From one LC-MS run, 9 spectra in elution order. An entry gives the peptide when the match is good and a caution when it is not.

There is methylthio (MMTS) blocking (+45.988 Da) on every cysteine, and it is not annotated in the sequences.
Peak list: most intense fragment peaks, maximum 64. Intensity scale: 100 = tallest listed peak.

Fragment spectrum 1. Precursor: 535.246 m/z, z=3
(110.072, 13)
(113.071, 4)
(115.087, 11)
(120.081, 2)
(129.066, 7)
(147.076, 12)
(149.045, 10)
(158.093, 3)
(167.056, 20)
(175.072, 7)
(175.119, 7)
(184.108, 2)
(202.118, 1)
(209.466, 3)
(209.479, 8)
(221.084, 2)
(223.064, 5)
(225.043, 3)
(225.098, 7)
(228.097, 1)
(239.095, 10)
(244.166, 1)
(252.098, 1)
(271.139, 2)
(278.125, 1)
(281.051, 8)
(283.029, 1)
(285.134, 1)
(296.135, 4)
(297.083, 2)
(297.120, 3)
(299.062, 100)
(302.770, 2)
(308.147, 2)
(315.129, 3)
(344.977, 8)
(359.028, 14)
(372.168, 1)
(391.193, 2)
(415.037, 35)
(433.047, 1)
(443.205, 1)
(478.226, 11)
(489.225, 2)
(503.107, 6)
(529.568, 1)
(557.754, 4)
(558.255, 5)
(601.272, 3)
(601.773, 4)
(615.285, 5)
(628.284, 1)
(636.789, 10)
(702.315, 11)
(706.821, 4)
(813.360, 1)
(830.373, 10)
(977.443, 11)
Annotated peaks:
| m/z | ion |
|---|---|
| 110.072 | imm(H) |
| 147.076 | a2 |
| 478.226 | y4 |
| 977.443 | y8 |
| 702.315 | y6 |
| 830.373 | y7 |
| 636.789 | y11 2+ |
| 175.119 | y1 |
| 175.072 | b2 |
| 558.255 | y9 2+ 13C |
| 615.285 | y5 |
| 601.773 | y10 2+ 13C |
| 557.754 | y9 2+ |
| 296.135 | ASH internal |
| 158.093 | y1-NH3 |
| 601.272 | y10 2+ |
| 489.225 | y8 2+ |
| 308.147 | y5 2+ |
| 391.193 | y3 |
| 120.081 | imm(F) |
| 443.205 | ASHF internal |
| 278.125 | ASH-H2O internal |
| 372.168 | SHF internal |
Peptide call: SSRASHFQSHSSER selected as M+1
Conf.: strong, 90%
Also possible: none found
Mods: none | Elemental formula: C64H99N25O24 | Explained intensity: 31% | Observed mass: 1602.716 Da (M+1 peak) | Order not fixed by the main ion series: S12-E13

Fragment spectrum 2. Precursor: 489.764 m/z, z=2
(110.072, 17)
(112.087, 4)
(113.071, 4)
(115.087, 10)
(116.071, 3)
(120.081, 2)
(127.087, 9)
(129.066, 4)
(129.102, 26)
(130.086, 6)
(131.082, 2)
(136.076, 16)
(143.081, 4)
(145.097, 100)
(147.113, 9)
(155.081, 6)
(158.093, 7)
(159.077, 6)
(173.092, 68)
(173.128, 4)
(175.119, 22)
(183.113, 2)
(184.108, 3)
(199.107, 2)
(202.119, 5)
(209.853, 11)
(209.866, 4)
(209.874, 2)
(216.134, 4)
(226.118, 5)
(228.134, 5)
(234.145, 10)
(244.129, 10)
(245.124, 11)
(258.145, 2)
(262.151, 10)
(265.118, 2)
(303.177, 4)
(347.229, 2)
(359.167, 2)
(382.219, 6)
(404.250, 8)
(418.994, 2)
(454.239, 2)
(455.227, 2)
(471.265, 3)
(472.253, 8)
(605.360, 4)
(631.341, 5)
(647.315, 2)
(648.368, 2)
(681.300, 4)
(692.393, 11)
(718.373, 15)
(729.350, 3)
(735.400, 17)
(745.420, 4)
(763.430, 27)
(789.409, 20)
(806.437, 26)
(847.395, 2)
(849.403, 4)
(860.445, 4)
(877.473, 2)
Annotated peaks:
| m/z | ion |
|---|---|
| 145.097 | a2 |
| 173.092 | b2 |
| 129.102 | y1-H2O |
| 806.437 | y8 |
| 789.409 | y8-NH3 |
| 735.400 | y7 |
| 718.373 | y7-NH3 |
| 245.124 | SR(+0.98) internal |
| 234.145 | y2 |
| 244.129 | b3 |
| 115.087 | AA-CO internal |
| 147.113 | y1 |
| 404.250 | y4 |
| 159.077 | AS internal |
| 155.081 | b2-H2O |
| 130.086 | y1-NH3 |
| 631.341 | y6-NH3 |
| 226.118 | b3-H2O |
| 216.134 | a3 |
| 860.445 | y9-NH3 |
| 143.081 | AA internal |
| 877.473 | y9 |
| 648.368 | y6 |
| 258.145 | SGL internal |
| 131.082 | AS-CO internal |
| 347.229 | y3 |
Peptide call: TAASR(+0.98)SGLSK
Conf.: strong, 90%
Also possible: none found
Mods: citrullination on R5 | Elemental formula: C39H71N13O16 | Explained intensity: 63% | Observed mass: 977.513 Da | Order not fixed by the main ion series: R5-S6

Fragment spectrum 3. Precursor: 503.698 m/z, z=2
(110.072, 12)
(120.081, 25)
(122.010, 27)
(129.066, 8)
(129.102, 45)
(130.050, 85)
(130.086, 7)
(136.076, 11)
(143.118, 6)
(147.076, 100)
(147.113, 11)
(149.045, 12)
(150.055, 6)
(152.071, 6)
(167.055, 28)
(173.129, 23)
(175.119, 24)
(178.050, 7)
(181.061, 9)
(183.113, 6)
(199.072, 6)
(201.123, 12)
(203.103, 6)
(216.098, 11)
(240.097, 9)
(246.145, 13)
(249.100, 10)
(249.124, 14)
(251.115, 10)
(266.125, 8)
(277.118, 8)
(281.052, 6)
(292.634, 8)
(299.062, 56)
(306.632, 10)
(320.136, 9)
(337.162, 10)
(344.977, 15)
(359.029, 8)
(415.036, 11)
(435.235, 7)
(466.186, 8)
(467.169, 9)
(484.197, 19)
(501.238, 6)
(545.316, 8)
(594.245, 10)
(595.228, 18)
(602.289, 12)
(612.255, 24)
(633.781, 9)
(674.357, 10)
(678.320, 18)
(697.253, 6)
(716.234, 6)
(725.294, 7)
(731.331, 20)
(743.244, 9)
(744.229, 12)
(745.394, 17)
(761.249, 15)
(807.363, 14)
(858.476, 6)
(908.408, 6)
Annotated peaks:
| m/z | ion |
|---|---|
| 147.076 | y1 |
| 130.050 | y1-NH3 |
| 612.255 | b5 |
| 484.197 | b4 |
| 595.228 | b5-NH3 |
| 761.249 | b6 |
| 246.145 | y2 |
| 110.072 | imm(H) |
| 744.229 | b6-NH3 |
| 594.245 | b5-H2O |
| 337.162 | b3 |
| 306.632 | b5 2+ |
| 249.100 | b2-NH3 |
| 467.169 | b4-NH3 |
| 743.244 | b6-H2O |
| 320.136 | b3-NH3 |
| 129.066 | y1-H2O |
| 466.186 | b4-H2O |
| 266.125 | b2 |
| 697.253 | b6-CH4SO |
Peptide call: QHAM(+15.99)QCVQ
Conf.: very strong, 99%
Also possible: none found
Mods: oxidation on M4 | Elemental formula: C38H63N13O13S3 | Explained intensity: 41% | Observed mass: 1005.381 Da | Order not fixed by the main ion series: Q1-H2

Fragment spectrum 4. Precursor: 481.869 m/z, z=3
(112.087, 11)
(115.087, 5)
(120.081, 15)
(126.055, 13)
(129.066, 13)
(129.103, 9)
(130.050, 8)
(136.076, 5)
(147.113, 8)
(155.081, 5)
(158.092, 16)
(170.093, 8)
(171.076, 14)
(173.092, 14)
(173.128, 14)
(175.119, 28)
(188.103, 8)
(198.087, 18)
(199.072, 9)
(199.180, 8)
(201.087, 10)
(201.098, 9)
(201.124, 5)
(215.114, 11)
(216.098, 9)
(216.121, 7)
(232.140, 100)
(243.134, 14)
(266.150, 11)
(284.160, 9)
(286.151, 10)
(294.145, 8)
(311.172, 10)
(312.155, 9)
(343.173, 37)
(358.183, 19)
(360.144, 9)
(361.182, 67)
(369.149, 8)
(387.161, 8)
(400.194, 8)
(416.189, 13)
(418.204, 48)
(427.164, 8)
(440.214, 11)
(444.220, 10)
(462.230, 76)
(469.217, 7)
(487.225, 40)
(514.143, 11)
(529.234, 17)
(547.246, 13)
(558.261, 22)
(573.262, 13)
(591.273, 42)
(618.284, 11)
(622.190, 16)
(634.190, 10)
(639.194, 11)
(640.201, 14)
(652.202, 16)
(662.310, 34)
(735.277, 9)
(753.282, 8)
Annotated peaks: nothing assigned
Peptide call: no confident match
Observed mass: 1442.585 Da

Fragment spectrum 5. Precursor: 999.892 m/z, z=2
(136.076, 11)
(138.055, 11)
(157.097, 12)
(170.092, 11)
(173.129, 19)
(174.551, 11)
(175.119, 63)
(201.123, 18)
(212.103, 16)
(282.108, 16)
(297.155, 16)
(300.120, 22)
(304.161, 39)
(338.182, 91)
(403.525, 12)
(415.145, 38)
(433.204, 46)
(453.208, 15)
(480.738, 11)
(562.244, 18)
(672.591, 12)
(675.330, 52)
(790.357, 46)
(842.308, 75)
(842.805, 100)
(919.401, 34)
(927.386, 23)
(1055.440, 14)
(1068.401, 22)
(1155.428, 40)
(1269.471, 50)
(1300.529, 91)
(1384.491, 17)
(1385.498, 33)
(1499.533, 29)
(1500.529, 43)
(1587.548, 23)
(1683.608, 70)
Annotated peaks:
| m/z | ion |
|---|---|
| 842.805 | y14 2+ 13C |
| 842.308 | y14 2+ |
| 1683.608 | y14 |
| 175.119 | y1 |
| 675.330 | y5 |
| 1269.471 | y10 |
| 790.357 | y6 |
| 433.204 | y3 |
| 1500.529 | y12 13C |
| 1155.428 | y9 |
| 304.161 | y2 |
| 415.145 | PSDD internal |
| 919.401 | y7 |
| 1385.498 | y11 13C |
| 1499.533 | y12 |
| 1068.401 | y8 |
| 300.120 | PSD internal |
| 173.129 | a2 |
| 562.244 | y4 |
| 201.123 | b2 |
| 1384.491 | y11 |
| 282.108 | PSD-H2O internal |
| 212.103 | NP internal |
| 297.155 | b3-H2O |
Peptide call: ISNPSDDNSCEDLEEER selected as M+1
Conf.: very strong, 99%
Also possible: none found
Mods: only the fixed ones | Elemental formula: C76H120N22O37S2 | Explained intensity: 73% | Observed mass: 1997.769 Da (M+1 peak) | Order not fixed by the main ion series: I1-S2, P4-S5

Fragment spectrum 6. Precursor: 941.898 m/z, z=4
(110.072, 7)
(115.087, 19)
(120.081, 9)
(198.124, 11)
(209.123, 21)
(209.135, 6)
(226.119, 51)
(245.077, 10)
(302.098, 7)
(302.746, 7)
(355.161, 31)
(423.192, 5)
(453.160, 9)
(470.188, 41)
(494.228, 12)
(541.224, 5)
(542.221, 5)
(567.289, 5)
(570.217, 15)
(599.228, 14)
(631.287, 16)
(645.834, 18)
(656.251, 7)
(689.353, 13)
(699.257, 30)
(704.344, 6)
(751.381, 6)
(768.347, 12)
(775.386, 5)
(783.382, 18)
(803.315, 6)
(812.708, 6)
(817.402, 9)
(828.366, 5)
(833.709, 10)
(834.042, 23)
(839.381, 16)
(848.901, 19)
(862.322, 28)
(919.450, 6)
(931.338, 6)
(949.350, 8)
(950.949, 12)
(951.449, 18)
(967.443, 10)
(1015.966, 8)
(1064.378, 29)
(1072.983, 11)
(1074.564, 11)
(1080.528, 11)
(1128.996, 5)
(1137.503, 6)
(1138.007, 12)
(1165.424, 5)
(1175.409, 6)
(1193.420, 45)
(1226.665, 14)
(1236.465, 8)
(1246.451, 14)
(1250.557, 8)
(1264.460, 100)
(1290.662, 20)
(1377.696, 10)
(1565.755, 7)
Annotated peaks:
| m/z | ion |
|---|---|
| 1264.460 | b11 |
| 226.119 | PQ internal |
| 1193.420 | b10 |
| 470.188 | PQED internal |
| 355.161 | PQE internal |
| 699.257 | b6 |
| 1064.378 | b9 |
| 862.322 | b7 |
| 834.042 | y22 3+ 13C |
| 1290.662 | y11 |
| 848.901 | y15 2+ |
| 951.449 | y17 2+ 13C |
| 783.382 | y14 2+ |
| 645.834 | y11 2+ |
| 631.287 | y5 |
| 839.381 | y7 |
| 570.217 | b5 |
| 1226.665 | y11-CH4SO |
| 599.228 | PQEDE internal |
| 1246.451 | b11-H2O |
| 689.353 | y12 2+ |
| 950.949 | y17 2+ |
| 768.347 | y6 |
| 1138.007 | y20 2+ 13C |
| 494.228 | y4 |
| 198.124 | PQ-CO internal |
| 1080.528 | y9 |
| 1072.983 | y19 2+ |
| 967.443 | y8 |
| 245.077 | DE internal |
| 1377.696 | y12 |
| 833.709 | y22 3+ |
| 120.081 | imm(F) |
| 1236.465 | a11 |
| 949.350 | b8 |
| 656.251 | PQEDEG internal |
| 1565.755 | y14 |
| 302.098 | DEG internal |
| 110.072 | imm(H) |
| 704.344 | y6-CH4SO |
| 751.381 | y14-CH4SO 2+ |
| 1175.409 | b10-H2O |
| 931.338 | b8-H2O |
| 1137.503 | y20 2+ |
| 775.386 | y7-CH4SO |
| 1128.996 | y20-NH3 2+ |
| 423.192 | y3 |
| 542.221 | a5 |
| 1165.424 | a10 |
| 567.289 | y5-CH4SO |
Peptide call: SSEEHEYSDEAPQEDEGFMGMSPLLQAHHAM(+15.99)EK selected as M+2
Conf.: strong, 95%
Also possible: none found
Mods: oxidation on M31 | Elemental formula: C157H232N42O60S3 | Explained intensity: 87% | Observed mass: 3763.563 Da (M+2 peak) | Order not fixed by the main ion series: S1-H5, P12-Q13, D15-E16, G17-F18, G20-M21, P23-L24, M31-K33

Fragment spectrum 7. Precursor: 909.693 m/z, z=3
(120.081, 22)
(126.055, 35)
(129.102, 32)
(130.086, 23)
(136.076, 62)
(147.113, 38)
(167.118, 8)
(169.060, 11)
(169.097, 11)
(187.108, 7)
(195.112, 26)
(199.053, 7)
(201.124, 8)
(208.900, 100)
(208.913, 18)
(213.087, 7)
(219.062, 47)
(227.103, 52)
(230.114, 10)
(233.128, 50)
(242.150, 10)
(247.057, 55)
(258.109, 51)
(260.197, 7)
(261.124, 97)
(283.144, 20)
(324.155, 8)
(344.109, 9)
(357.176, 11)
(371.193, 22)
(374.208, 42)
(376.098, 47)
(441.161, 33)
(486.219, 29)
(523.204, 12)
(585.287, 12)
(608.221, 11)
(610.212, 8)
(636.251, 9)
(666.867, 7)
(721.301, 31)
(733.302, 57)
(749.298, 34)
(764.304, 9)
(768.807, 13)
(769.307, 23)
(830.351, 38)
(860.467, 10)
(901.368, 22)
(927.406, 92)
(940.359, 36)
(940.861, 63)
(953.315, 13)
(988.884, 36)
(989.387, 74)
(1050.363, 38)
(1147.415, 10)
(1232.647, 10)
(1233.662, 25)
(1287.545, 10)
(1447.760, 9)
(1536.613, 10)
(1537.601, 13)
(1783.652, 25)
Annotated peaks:
| m/z | ion |
|---|---|
| 927.406 | y8 |
| 989.387 | y17 2+ 13C |
| 940.861 | y16 2+ 13C |
| 136.076 | imm(Y) |
| 733.302 | y6 |
| 247.057 | b2 |
| 219.062 | a2 |
| 376.098 | b3 |
| 374.208 | PYL internal |
| 830.351 | y7 |
| 147.113 | y1 |
| 988.884 | y17 2+ |
| 940.359 | y16 2+ |
| 749.298 | b6 |
| 441.161 | PPPC internal |
| 129.102 | y1-H2O |
| 721.301 | a6 |
| 769.307 | y13 2+ 13C |
| 130.086 | y1-NH3 |
| 768.807 | y13 2+ |
| 1536.613 | y13 |
| 344.109 | PPC internal |
| 636.251 | y5 |
| 610.212 | PPEHC internal |
| 324.155 | PEP internal |
Peptide call: CPEPYLPPPCPPEHCPPPPCQDK selected as M+2
Conf.: strong, 90%
Also possible: none found
Mods: only the fixed ones | Elemental formula: C117H173N27O32S8 | Explained intensity: 52% | Observed mass: 2726.057 Da (M+2 peak) | Order not fixed by the main ion series: C1-P2, P4-L6, P8-C10, P11-C15, P19-D22

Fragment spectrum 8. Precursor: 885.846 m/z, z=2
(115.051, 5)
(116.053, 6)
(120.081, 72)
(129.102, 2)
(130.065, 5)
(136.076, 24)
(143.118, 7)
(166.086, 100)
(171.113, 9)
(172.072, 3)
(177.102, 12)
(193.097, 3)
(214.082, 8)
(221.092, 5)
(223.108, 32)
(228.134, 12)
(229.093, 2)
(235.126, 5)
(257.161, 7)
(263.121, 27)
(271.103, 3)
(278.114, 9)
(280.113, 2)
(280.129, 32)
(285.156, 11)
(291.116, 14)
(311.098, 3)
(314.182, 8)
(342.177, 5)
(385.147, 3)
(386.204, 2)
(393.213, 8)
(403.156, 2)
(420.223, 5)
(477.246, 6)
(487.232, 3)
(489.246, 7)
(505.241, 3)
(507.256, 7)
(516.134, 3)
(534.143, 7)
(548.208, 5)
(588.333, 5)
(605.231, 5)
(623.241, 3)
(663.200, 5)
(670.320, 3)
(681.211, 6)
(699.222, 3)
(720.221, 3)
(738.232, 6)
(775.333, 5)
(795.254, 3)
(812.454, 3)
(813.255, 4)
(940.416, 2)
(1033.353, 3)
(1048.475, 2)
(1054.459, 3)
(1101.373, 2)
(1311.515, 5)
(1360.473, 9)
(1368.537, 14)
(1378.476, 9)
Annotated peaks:
| m/z | ion |
|---|---|
| 166.086 | y1 |
| 120.081 | imm(F) |
| 223.108 | y2 |
| 280.129 | y3 |
| 136.076 | imm(Y) |
| 1368.537 | y15 |
| 228.134 | GGL internal |
| 285.156 | GGLG internal |
| 171.113 | GL internal |
| 1360.473 | b17-H2O |
| 278.114 | GGY internal |
| 1378.476 | b17 |
| 393.213 | y4 |
| 214.082 | b3-H2O |
| 143.118 | GL-CO internal |
| 534.143 | b7-H2O |
| 507.256 | y6 |
| 681.211 | b8-H2O |
| 738.232 | b9-H2O |
| 115.051 | GG internal |
| 221.092 | GY internal |
| 699.222 | b8 |
| 795.254 | b10-H2O |
| 271.103 | b4-H2O |
| 193.097 | GY-CO internal |
| 1054.459 | y13-H2O |
| 670.320 | y7 |
| 385.147 | b6-H2O |
| 172.072 | GGG internal |
| 940.416 | y11-H2O |
| 403.156 | b6 |
| 1101.373 | b14 |
Peptide call: GSSGGGCFGGSSGGYGGLGGF
Conf.: strong, 90%
Also possible: none found
Mods: only the fixed ones | Elemental formula: C73H103N21O27S2 | Explained intensity: 71% | Observed mass: 1769.677 Da | Order not fixed by the main ion series: G1-G6, C7-F8, G9-G14

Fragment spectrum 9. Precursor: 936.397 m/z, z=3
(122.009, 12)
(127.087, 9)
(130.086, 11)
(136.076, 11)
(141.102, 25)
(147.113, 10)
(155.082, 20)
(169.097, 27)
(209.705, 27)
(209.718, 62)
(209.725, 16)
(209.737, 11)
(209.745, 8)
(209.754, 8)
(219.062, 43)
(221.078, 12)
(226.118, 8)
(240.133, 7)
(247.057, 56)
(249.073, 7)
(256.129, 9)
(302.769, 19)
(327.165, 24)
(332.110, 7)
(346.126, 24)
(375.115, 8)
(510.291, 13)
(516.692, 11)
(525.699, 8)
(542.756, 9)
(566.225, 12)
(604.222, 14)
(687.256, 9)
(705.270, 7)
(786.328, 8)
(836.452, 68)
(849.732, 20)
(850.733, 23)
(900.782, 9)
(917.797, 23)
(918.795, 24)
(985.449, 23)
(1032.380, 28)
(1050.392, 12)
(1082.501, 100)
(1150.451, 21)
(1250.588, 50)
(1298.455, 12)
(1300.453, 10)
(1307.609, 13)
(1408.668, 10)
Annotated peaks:
| m/z | ion |
|---|---|
| 1082.501 | y9 |
| 836.452 | y7 |
| 247.057 | b2 |
| 1250.588 | y11 |
| 219.062 | a2 |
| 1032.380 | b9-H2O |
| 169.097 | PA internal |
| 141.102 | PA-CO internal |
| 327.165 | PTQ internal |
| 346.126 | b3 |
| 985.449 | y8 |
| 155.082 | GP internal |
| 604.222 | PCQTQ internal |
| 510.291 | y4 |
| 1307.609 | y12 |
| 122.009 | a1 |
| 1050.392 | b9 |
| 221.078 | VC-CO internal |
| 1298.455 | b11 |
| 136.076 | imm(Y) |
| 130.086 | y1-NH3 |
| 147.113 | y1 |
| 1408.668 | y13 |
| 127.087 | GP-CO internal |
| 256.129 | TGP internal |
| 226.118 | GPA internal |
| 375.115 | PCQ internal |
| 705.270 | PCQTQT internal |
| 249.073 | VC internal |
Peptide call: CPVPCQTQTVCVTGPAPCPTQTYVK selected as M+2
Conf.: very strong, 99%
Also possible: none found
Mods: only the fixed ones | Elemental formula: C116H189N29O35S8 | Explained intensity: 65% | Observed mass: 2806.169 Da (M+2 peak) | Order not fixed by the main ion series: C1-P2, P4-T9, V10-C11, P15-A16, P19-Q21, T22-V24

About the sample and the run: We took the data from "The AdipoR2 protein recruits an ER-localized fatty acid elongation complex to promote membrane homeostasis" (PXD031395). Organisms in this study: Caenorhabditis elegans and Homo sapiens. The proteins underwent trypsin digestion. Fragmentation was carried out by HCD.